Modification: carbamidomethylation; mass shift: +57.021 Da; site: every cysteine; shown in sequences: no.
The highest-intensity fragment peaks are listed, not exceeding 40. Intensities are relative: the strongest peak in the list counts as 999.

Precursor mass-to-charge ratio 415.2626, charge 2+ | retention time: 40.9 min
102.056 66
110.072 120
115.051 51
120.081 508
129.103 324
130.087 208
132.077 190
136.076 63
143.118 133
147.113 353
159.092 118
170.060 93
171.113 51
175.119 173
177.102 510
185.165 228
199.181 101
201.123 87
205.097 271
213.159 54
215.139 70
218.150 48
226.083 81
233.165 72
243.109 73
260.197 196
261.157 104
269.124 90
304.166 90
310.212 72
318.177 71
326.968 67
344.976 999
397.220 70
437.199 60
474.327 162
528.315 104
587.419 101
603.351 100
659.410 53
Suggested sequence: NQLTLLK
Confidence: 0.98
Modifications: none
Formula: C37H68N10O11
Theoretical neutral mass: 828.5069 Da
Mass error: +4.5 ppm
Share of listed intensity explained: 22%
Backbone bonds with an ion: 4 of 6
Protein match: 1,3-beta-glucan synthase (CHLRE_13g574900v5, A0A2K3CZX6)
Location: 963-969
Protein's organism: Chlamydomonas reinhardtii
Assignments:
* 147.113 = y1
* 260.197 = y2
* 474.327 = y4
* 243.109 = b2
* 129.103 = y1-H2O
* 130.087 = y1-NH3
* 226.083 = b2-NH3

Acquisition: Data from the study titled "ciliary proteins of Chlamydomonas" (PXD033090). The material is from Chlamydomonas reinhardtii. Conditions of this sample: strain: 21gr (CC-1690, mt+); genotype: wild type; material: cilia. Cleavage enzyme: trypsin. Fragmentation: HCD; instrument: Q Exactive HF.